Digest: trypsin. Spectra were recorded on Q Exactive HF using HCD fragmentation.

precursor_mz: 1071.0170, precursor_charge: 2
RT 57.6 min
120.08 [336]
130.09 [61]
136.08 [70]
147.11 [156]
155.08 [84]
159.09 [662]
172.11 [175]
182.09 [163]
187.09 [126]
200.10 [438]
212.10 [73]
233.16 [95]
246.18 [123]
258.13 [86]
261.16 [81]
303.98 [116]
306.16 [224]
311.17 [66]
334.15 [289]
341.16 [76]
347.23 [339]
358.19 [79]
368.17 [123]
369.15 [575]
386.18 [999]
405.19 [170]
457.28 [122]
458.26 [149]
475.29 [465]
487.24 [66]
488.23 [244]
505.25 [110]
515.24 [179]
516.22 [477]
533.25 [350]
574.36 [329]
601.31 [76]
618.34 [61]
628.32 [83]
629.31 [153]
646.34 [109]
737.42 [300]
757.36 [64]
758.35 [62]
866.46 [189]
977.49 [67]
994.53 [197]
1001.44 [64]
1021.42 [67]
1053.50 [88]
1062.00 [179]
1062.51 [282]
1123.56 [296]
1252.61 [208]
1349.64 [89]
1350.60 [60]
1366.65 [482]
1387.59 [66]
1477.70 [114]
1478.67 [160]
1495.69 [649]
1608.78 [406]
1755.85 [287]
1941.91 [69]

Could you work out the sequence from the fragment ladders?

Charge 2+ and m/z 1071.0170 put the neutral mass of the precursor at 2140.019 Da.

Stepping through the y ions from the C-terminus, beginning from water plus a proton (19.018):
y1 147.11: +128.09 = K
y2 246.18: +99.07 = V
y3 347.23: +101.05 = T
y4 475.29: +128.06 = Q
y5 574.36: +99.07 = V
y6 737.42: +163.06 = Y
y7 866.46: +129.04 = E
y8 994.53: +128.07 = Q
y9 1123.56: +129.03 = E
y10 1252.61: +129.05 = E
y11 1366.65: +114.04 = N
y12 1495.69: +129.04 = E
y13 1608.78: +113.09 = L/I
y14 1755.85: +147.07 = F
Last y -> MH+ (whole peptide): 385.18 = a gap, not read here

For the b series, read from the N-terminus and start from a proton (1.007):
b2 200.10: +199.09 = a gap that may be A + Q (this step gives no order)
b3 386.18: +186.08 = W
b4 533.25: +147.07 = F
b5 646.34: +113.09 = L/I

Together the steps give (199.09 Da)WFLENEEQEYVQTVK, with each open stretch written as its mass. Each L may be isoleucine.

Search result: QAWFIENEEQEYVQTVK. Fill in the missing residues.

199.09 = QA (calculated 199.096)
The peptide's calculated mass is 2140.011 Da.

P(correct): 99%
Annotated peaks: b3+ = 386.18 | W immonium = 159.09 | y12+ = 1495.69 | b3-NH3+ = 369.15 | y11+ = 1366.65 | b4-NH3+ = 516.22 | y4+ = 475.29 | b2+ = 200.10 | y13+ = 1608.78 | b4+ = 533.25 | y3+ = 347.23 | F immonium = 120.08 | y5+ = 574.36 | y6+ = 737.42 | y9+ = 1123.56 | int(WF) = 334.15 | y14+ = 1755.85 | prec-NH3++ = 1062.51 | int(WF-CO) = 306.16 | y10+ = 1252.61 | y8+ = 994.53 | y7+ = 866.46 | b4-H2O+ = 515.24 | prec-H2O++ = 1062.00 | a2+ = 172.11 | int(AWF) = 405.19 | b2-H2O+ = 182.09 | y12-NH3+ = 1478.67 | y1+ = 147.11 | b5-NH3+ = 629.31 | y4-NH3+ = 458.26 | b3-H2O+ = 368.17 | y2+ = 246.18 | y4-H2O+ = 457.28 | a4+ = 505.25 | b5+ = 646.34 | int(FI-CO) = 233.16 | b5-H2O+ = 628.32 | int(FI) = 261.16 | a3+ = 358.19 | Y immonium = 136.08 | y15+ = 1941.91 | y8-NH3+ = 977.49 | b11-NH3+ = 1387.59 | b6-H2O+ = 757.36 | b8-NH3+ = 1001.44 | b6-NH3+ = 758.35 | a5+ = 618.34 | y1-NH3+ = 130.09